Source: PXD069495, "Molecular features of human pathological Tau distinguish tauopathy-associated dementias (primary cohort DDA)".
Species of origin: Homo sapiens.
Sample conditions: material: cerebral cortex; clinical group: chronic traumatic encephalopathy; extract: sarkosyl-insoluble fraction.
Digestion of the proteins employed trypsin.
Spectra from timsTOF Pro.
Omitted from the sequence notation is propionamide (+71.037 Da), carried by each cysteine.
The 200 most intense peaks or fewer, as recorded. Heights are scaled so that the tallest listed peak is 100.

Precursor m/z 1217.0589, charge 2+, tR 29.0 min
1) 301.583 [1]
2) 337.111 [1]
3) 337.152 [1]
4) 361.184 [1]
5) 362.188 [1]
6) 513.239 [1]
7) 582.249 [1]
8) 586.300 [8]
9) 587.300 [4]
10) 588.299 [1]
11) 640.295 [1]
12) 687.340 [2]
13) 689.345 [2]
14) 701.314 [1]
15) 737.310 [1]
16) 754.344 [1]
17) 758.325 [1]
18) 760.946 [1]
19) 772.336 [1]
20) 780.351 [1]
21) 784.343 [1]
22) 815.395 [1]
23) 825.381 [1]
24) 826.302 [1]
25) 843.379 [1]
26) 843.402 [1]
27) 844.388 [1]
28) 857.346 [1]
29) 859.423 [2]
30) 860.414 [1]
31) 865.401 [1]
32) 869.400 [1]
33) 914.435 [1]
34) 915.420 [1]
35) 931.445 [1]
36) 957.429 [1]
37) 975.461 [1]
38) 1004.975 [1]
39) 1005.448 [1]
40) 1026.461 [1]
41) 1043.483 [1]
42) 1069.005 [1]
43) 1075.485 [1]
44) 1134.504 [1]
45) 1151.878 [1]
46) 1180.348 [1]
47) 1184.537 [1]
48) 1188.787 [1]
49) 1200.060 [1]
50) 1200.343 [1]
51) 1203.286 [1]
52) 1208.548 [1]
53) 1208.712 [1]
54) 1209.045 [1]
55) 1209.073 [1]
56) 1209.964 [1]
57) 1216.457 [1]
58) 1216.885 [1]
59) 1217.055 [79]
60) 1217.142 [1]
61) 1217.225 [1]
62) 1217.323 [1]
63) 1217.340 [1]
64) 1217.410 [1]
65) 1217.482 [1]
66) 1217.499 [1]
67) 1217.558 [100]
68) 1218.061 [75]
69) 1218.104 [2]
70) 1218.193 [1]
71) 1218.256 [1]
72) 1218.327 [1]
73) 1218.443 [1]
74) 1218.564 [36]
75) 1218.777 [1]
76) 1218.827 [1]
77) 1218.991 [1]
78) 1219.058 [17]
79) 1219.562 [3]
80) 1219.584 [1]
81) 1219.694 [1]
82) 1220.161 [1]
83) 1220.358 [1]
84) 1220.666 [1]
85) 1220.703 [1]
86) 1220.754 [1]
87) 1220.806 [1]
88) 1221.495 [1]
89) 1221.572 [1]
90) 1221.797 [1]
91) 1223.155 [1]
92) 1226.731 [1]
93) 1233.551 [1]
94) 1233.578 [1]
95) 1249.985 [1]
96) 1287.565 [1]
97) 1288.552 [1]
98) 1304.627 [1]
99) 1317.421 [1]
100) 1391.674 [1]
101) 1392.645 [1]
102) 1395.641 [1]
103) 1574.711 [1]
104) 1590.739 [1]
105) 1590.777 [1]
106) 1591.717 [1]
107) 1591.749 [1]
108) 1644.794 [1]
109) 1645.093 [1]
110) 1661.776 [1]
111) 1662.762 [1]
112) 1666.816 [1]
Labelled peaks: 361.18 [y3+], 513.24 [b5+], 582.25 [b6-H2O+], 586.30 [y6+], 587.30 [y6+ isotope], 588.30 [y6+ 2nd isotope], 687.34 [y7+], 701.31 [b7+], 754.34 [b8-H2O+], 772.34 [b8+], 815.40 [a9+], 825.38 [b9-H2O+], 843.38 [b9+], 844.39 [b9+ isotope], 859.42 [y9+], 914.44 [b10+], 957.43 [y10-NH3+], 1075.49 [y11+], 1208.55 [precursor-NH3++], 1209.05 [precursor-NH3++ isotope], 1217.06 [precursor++], 1233.58 [y13+], 1287.57 [b14+], 1304.63 [y14+], 1574.71 [b17+], 1590.74 [y17+], 1591.75 [y17+ isotope], 1661.78 [y18+]
Best hit: APEQSSTAAAQSASATDTATPGAADR (99%)
Chemical formula: C96H157N31O43
Calculated monoisotopic mass: 2432.1052 Da
Matched intensity: 28%
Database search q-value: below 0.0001
From protein: Isoform 3 of CaM kinase-like vesicle-associated protein (CAMKV, Q8NCB2-3)
Residues whose order the peaks leave open: A1-S5, S6-T7, Q11-S12, T16-D17, T18-A19, P21-A23, A24-R26